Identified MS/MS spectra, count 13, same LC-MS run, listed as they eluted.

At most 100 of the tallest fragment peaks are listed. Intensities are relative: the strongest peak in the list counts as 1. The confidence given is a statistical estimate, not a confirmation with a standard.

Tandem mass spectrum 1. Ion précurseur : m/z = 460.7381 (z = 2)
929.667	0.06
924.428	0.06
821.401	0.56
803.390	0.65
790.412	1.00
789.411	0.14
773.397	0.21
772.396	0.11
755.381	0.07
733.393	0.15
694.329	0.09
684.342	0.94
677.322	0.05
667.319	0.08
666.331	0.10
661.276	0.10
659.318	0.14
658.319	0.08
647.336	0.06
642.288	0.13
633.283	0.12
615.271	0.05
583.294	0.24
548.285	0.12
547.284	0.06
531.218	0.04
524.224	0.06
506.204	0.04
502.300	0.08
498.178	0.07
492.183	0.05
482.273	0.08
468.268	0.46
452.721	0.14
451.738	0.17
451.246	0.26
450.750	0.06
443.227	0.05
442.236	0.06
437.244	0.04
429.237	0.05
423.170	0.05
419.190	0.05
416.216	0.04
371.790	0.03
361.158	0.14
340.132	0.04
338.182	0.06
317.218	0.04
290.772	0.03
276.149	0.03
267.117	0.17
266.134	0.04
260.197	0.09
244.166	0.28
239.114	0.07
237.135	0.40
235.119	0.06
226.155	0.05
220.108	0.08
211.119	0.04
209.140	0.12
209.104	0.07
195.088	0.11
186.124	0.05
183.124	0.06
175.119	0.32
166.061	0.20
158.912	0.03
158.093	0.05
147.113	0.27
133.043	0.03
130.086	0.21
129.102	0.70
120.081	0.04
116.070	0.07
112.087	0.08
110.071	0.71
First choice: VHTDVGHR, probability 0.98
Assignments: y1 175.119, y4 468.268, y5 583.294, y6 684.342, y7 821.401, b2 237.135, b3 338.182, y1-NH3 158.093, y4-NH3 451.246, y6-H2O 666.331, y6-NH3 667.319, y7-H2O 803.390, a2 209.140, precursor-H2O^2 451.738, internal GH 195.088, internal HT-CO 211.119, internal HT 239.114, imm. H 110.071, imm. R-NH3 112.087
Probably mixed in: KGTENQLK, 2+, precursor 459.26. Ions: y1 147.113, b2 186.124, y2 260.197, b4 416.216, y4 502.300, b6 658.319, y7 789.411

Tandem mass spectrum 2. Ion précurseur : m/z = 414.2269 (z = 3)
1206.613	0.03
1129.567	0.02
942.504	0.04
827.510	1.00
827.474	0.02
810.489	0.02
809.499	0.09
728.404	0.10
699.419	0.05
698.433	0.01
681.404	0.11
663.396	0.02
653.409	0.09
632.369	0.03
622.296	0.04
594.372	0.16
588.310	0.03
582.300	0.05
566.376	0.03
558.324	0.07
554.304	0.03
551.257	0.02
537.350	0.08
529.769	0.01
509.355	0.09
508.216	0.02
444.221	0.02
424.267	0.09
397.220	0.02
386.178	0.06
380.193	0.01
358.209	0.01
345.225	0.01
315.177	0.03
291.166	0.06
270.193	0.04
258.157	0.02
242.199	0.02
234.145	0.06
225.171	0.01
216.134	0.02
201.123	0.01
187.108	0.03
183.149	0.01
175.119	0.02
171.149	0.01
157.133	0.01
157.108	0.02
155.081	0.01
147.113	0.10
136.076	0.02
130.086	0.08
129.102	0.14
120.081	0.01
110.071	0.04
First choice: NALDVGSRPPSK, probability 0.90
Assignments: y1 147.113, y2 234.145, y7 728.404, y8 827.474, y9 942.504, y1-H2O 129.102, y1-NH3 130.086, y2-H2O 216.134
Probably mixed in: RIPGIGSK, 2+, precursor 414.26. Ions: b2 270.193, y3 291.166, b4 424.267, b5 537.350, y6 558.324, b6 594.372, b7 681.404

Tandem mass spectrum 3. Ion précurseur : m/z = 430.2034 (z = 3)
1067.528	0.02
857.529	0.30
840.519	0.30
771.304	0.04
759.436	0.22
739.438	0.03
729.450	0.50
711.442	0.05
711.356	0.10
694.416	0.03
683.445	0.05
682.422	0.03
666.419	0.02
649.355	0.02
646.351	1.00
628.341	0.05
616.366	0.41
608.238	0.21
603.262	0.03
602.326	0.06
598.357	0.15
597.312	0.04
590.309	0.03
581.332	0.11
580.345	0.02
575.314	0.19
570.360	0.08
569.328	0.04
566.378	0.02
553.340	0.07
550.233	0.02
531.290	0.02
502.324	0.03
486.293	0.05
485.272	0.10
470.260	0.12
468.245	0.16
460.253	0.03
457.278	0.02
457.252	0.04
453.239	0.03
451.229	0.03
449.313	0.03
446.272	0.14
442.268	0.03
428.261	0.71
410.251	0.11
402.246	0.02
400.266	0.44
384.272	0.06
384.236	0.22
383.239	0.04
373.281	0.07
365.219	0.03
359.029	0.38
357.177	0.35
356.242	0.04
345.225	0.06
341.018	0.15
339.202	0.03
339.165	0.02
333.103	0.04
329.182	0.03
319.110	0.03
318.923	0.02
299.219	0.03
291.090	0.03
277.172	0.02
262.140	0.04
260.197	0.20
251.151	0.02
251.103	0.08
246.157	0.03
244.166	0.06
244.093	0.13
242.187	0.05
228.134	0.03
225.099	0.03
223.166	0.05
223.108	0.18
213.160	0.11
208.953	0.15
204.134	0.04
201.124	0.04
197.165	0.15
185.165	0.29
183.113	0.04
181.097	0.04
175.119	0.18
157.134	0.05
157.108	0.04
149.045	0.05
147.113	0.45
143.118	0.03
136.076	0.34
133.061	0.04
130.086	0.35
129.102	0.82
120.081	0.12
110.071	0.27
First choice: DYSHHYPELK, probability 0.90
Assignments: y1 147.113, y2 260.197, y4 486.293, y5 649.355, y1-H2O 129.102, y1-NH3 130.086, y2-H2O 242.187, y7-H2O^2 453.239, a2 251.103, imm. H 110.071, imm. Y 136.076

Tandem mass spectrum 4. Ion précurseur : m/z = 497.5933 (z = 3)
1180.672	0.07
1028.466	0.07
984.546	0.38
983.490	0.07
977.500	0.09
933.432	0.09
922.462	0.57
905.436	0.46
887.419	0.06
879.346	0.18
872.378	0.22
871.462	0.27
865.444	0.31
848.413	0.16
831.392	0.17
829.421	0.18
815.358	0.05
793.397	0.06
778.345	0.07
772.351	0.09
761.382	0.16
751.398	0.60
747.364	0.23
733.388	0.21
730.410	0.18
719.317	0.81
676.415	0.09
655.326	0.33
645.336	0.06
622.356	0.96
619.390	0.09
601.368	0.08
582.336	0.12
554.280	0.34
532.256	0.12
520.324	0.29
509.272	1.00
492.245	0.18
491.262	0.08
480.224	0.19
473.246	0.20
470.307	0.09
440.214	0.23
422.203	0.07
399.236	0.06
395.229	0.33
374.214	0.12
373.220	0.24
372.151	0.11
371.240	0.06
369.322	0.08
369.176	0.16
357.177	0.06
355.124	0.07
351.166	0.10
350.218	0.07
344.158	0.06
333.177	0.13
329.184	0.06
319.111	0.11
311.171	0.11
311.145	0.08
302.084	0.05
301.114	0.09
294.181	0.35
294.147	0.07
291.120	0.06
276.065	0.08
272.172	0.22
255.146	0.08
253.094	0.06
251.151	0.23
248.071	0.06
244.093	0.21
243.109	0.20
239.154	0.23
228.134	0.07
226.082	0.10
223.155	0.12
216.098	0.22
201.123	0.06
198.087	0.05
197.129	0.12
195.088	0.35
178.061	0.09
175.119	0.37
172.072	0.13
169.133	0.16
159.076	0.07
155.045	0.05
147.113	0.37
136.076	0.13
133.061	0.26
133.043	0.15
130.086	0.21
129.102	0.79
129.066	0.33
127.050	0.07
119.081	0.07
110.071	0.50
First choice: HLVIGVGC(cam)TGGQHR, probability 0.99
Assignments: y1 175.119, y5 554.280, y6 655.326, y7 815.358, y8 872.378, y10 1028.466, b2 251.151, b3 350.218, b5 520.324, b6 619.390, b7 676.415, a2 223.155, imm. H 110.071, imm. C(cam) 133.043
Probably mixed in: M(ox)IIHPGQVEPSNR, 3+, precursor 498.59. Ions: y4 473.246, b7 793.397, y7 829.421, y9 983.490

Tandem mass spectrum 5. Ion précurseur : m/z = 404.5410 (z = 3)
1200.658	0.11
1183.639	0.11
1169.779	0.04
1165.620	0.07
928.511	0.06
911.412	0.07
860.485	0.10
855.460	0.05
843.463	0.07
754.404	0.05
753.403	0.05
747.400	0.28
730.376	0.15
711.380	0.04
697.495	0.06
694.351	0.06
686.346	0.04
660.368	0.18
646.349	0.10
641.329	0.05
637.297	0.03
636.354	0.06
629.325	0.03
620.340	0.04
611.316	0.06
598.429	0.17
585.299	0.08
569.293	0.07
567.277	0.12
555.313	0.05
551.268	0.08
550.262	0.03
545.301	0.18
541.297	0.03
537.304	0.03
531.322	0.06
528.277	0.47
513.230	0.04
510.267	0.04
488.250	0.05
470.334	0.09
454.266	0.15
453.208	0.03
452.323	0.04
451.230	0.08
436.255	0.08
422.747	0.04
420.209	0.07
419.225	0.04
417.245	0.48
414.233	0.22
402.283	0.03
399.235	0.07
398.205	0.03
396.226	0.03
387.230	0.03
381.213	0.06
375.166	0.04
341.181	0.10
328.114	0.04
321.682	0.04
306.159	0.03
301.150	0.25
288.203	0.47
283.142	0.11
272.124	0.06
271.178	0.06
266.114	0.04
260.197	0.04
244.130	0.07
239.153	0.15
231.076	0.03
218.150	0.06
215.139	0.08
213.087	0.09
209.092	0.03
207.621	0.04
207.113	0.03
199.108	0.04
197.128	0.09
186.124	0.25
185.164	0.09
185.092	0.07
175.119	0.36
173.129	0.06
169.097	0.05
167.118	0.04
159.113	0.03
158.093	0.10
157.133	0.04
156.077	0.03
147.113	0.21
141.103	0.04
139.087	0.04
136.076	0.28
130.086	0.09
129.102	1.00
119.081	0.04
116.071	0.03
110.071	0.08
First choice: M(ox)GYALEEVRK, probability 0.90
Assignments: y1 147.113, y3 402.283, y4 531.322, y5 660.368, y6^2 387.230, y7^2 422.747, y1-H2O 129.102, y1-NH3 130.086, y5-H2O^2 321.682, y7-NH3^2 414.233, b4-CH4SO 375.166, b5-CH4SO 488.250, imm. Y 136.076
Probably mixed in: LGKDPDKLTTQELR, 4+, precursor 404.23. Ions: y1 175.119, y2 288.203, y3 417.245, y4 545.301, y5 646.349, y6 747.400, b7 754.404, y7 860.485, y10 1200.658

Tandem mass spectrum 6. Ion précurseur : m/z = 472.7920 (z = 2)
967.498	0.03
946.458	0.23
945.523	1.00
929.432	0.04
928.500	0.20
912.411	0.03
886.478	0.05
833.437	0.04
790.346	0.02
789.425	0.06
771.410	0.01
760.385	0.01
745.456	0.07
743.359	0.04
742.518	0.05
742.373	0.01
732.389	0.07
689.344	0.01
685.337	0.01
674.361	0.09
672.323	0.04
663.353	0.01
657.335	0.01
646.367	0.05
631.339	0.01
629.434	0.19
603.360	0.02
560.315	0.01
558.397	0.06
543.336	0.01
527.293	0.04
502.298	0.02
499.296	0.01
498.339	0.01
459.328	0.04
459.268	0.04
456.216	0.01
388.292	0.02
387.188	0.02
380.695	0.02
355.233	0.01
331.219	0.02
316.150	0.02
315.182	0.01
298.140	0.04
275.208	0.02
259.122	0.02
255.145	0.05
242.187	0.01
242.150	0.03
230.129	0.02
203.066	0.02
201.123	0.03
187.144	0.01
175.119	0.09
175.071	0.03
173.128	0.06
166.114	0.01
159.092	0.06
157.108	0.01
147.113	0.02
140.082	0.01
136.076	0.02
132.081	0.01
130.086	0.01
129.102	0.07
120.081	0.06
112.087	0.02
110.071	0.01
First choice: DSIAVALKK, probability 0.90
Assignments: y1 147.113, y2 275.208, y3 388.292, y4 459.328, y5 558.397, y6 629.434, y7 742.518, b2 203.066, b3 316.150, b4 387.188, y1-H2O 129.102, y1-NH3 130.086, b3-H2O 298.140, a2 175.071

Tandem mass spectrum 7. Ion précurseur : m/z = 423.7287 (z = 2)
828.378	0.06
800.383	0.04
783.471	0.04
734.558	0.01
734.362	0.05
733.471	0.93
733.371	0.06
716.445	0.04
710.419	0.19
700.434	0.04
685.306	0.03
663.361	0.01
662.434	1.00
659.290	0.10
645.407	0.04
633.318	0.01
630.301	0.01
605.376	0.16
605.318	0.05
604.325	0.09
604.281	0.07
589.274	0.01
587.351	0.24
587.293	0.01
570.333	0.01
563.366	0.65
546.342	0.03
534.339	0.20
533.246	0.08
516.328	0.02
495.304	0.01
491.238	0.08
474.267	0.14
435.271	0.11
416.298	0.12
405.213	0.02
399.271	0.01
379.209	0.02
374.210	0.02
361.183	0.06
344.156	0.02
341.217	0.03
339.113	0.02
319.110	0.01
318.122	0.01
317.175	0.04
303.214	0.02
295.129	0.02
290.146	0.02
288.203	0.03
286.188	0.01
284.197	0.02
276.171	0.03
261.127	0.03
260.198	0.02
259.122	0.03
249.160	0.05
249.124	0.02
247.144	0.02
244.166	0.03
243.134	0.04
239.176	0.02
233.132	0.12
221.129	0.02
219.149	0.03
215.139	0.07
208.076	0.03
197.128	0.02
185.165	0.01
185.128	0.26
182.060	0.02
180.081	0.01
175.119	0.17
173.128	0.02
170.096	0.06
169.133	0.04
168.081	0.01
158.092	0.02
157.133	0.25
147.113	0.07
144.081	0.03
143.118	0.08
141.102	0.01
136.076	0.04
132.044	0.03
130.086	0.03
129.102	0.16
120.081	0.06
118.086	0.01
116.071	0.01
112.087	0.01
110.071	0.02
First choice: IELGVC(cam)R, probability 0.90
Assignments: y1 175.119, y4 491.238, y5 604.325, y6 733.371, b2 243.134, y1-NH3 158.092, y2-NH3 318.122, y5-NH3 587.293, a2 215.139, imm. R-NH3 112.087

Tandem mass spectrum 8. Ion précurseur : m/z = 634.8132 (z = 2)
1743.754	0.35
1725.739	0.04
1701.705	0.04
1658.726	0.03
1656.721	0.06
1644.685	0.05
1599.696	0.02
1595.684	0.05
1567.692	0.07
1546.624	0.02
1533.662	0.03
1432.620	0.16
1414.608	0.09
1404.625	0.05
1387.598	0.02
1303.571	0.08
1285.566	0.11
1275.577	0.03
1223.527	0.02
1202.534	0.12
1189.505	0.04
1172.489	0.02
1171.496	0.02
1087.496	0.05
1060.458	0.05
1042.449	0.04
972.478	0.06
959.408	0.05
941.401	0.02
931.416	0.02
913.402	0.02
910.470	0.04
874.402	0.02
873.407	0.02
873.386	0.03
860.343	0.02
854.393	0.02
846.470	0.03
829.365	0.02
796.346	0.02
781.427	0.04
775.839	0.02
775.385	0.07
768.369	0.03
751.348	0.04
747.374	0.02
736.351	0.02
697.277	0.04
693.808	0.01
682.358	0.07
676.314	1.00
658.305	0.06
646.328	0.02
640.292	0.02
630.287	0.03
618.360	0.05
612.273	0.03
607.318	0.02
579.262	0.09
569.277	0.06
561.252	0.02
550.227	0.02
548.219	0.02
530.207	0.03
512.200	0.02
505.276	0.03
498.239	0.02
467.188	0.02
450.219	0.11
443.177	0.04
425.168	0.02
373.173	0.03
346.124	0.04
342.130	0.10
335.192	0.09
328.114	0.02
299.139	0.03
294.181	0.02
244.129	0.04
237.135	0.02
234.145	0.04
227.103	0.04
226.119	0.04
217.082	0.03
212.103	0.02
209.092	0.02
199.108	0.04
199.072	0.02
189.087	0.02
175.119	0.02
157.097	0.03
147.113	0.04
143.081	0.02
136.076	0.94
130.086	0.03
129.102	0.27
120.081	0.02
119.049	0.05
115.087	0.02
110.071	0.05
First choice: AASEEVIAGM(ox)FK, probability 0.90
Assignments: y1 147.113, y2 294.181, y4 498.239, y5 569.277, y6 682.358, y7 781.427, y8 910.470, b2 143.081, y1-H2O 129.102, y1-NH3 130.086, y5-CH4SO 505.276, y6-CH4SO 618.360, y8-CH4SO 846.470, b3-H2O 212.103, a2 115.087, imm. F 120.081

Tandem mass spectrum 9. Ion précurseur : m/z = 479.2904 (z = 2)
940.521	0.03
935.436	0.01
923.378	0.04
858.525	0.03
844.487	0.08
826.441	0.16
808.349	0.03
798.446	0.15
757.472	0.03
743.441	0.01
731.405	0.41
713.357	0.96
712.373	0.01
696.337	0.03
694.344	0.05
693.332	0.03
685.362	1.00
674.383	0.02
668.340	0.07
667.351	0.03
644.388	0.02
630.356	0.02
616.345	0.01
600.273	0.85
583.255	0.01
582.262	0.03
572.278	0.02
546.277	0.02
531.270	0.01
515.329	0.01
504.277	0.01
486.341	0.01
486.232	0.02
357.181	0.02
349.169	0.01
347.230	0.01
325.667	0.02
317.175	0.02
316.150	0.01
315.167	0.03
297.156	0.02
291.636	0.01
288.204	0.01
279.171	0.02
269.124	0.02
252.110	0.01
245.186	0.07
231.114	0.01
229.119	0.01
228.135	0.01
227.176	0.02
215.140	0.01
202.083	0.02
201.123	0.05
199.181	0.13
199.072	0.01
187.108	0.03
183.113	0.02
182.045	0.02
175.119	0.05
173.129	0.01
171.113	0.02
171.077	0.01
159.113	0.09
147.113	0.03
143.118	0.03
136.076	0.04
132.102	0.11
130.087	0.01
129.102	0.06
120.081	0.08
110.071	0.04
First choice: IIGGLELSR, probability 0.90
Assignments: y1 175.119, y4 504.277, y6 674.383, y7 731.405, y8 844.487, b2 227.176, a2 199.181

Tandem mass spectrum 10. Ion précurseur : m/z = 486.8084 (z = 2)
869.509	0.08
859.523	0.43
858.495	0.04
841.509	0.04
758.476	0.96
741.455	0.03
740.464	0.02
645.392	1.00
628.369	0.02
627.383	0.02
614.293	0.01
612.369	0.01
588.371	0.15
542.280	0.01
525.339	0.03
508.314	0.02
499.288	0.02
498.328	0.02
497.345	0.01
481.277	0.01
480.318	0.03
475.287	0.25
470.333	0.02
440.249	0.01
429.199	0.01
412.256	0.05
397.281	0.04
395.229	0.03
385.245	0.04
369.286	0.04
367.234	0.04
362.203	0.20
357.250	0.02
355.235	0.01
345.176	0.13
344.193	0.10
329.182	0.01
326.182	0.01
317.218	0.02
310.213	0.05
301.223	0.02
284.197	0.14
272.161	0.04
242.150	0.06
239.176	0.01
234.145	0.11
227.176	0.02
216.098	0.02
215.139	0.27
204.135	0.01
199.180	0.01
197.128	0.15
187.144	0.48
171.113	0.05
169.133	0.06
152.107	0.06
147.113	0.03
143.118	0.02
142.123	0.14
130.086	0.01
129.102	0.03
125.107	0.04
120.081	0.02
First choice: LTLGLIQSK, probability 0.99
Assignments: y1 147.113, y2 234.145, y3 362.203, y4 475.287, y5 588.371, y6 645.392, y7 758.476, y8 859.523, b2 215.139, b4 385.245, b5 498.328, y1-H2O 129.102, y1-NH3 130.086, y3-H2O 344.193, y3-NH3 345.176, y6-H2O 627.383, y6-NH3 628.369, y7-H2O 740.464, y7-NH3 741.455, y8-H2O 841.509, b2-H2O 197.128, b3-H2O 310.213, b4-H2O 367.234, b5-H2O 480.318, a2 187.144, a4 357.250, a5 470.333, internal LI-CO 199.180, internal QS 216.098, internal LI 227.176, internal IQ 242.150, internal TLG 272.161, internal LGL 284.197, internal IQS 329.182, internal LIQ 355.235, internal LGLI 397.281, internal GLIQ 412.256
Probably mixed in: LGEELLLGK, 2+, precursor 486.29. Ions: b2 171.113, y2 204.135, y3 317.218, b4 429.199, b5 542.280, y8 858.495

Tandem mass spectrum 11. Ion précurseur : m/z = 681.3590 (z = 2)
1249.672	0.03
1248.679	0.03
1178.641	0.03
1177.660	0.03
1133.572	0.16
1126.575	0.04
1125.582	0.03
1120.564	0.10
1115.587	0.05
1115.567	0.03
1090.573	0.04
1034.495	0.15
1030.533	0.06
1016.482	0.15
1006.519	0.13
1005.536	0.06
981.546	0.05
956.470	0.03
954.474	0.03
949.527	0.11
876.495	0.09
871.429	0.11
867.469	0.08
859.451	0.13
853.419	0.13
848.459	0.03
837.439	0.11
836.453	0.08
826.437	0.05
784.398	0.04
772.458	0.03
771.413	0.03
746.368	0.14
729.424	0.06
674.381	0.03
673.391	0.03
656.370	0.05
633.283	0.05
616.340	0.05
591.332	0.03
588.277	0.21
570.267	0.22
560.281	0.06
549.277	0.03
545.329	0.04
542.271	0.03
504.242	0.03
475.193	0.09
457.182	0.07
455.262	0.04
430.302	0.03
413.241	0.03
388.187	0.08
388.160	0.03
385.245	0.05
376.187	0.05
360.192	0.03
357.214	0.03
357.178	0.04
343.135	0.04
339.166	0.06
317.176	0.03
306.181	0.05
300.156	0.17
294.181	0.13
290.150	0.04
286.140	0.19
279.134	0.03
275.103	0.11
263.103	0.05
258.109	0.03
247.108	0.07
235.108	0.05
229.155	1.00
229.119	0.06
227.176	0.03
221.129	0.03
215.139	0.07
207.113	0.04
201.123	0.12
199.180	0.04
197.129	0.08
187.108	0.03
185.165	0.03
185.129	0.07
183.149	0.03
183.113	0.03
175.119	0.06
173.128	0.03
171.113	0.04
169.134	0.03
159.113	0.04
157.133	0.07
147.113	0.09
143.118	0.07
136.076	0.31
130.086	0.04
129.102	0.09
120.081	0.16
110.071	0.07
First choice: EVQEFLQEIAR, probability 0.98
Assignments: y1 175.119, y5 616.340, y6 729.424, y7 876.495, y8 1005.536, b2 229.119, b3 357.178, b5 633.283, b6 746.368, y9-H2O 1115.587, b3-H2O 339.166, a2 201.123, imm. F 120.081
Probably mixed in: IADILYENGLIK, 2+, precursor 681.39. Ions: y1 147.113, b2 185.129, b3 300.156, b4 413.241, y4 430.302, y6 673.391, y7 836.453, y11 1248.679

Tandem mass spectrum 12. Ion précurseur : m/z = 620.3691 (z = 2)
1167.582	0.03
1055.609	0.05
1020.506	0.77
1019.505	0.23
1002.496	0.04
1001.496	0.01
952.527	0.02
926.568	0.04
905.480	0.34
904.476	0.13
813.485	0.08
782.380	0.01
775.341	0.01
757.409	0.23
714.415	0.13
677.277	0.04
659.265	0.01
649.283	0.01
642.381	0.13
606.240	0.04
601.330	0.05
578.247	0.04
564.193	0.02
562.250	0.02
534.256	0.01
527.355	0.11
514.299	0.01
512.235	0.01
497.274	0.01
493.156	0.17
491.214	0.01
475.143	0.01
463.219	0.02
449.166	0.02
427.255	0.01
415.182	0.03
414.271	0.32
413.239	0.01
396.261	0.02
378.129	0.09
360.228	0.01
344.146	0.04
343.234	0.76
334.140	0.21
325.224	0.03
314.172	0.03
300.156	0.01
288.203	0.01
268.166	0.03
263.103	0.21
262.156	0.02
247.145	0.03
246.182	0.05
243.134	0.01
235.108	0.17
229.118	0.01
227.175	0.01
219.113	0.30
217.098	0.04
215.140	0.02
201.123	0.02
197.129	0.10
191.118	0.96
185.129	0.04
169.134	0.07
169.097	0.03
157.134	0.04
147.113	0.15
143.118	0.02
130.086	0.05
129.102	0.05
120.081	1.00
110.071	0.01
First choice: AIELVISPEIR, probability 0.90
Assignments: y2 288.203, y4 514.299, y5 601.330, y6 714.415, y7 813.485, y8 926.568, y9 1055.609, b2 185.129, b3 314.172, b4 427.255, b9 952.527, y4-NH3 497.274, a2 157.134

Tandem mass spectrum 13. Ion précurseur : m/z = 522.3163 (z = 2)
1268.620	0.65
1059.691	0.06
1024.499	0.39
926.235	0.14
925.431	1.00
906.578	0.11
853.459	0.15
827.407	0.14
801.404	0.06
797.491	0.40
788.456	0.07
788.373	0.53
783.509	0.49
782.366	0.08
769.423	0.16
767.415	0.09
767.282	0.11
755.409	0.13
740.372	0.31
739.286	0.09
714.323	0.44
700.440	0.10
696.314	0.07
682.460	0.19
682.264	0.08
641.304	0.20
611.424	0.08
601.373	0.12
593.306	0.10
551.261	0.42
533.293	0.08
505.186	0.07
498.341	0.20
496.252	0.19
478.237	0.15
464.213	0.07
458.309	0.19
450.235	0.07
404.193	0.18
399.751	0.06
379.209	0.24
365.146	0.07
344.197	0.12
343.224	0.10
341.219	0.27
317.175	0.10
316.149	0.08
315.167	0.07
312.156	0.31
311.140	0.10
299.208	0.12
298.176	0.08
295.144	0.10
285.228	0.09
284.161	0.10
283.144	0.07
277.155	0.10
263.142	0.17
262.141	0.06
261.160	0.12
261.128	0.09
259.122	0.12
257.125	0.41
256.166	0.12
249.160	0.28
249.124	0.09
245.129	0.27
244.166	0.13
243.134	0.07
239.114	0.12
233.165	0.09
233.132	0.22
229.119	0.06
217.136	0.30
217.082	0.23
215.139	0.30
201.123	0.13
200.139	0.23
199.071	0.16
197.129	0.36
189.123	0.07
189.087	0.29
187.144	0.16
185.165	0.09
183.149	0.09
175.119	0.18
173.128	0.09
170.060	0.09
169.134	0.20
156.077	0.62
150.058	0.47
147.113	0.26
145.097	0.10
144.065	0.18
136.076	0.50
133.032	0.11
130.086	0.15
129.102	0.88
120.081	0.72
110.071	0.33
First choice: M(ox)LTALPLLR, probability 0.90
Assignments: y1 175.119, y4 498.341, y5 611.424, y6 682.460, y7 783.509, b2 261.128, b2-CH4SO 197.129, b3-CH4SO 298.176, a2 233.132
Probably mixed in: AKVPFVHFFDGFR, 3+, precursor 522.95. Ions: b2 200.139, b3 299.208, y3 379.209, y5 641.304, y6 788.373, y7 925.431, y8 1024.499, y10 1268.620

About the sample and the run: Cleavage enzyme: trypsin. Instrument for these spectra: Orbitrap Exploris 480.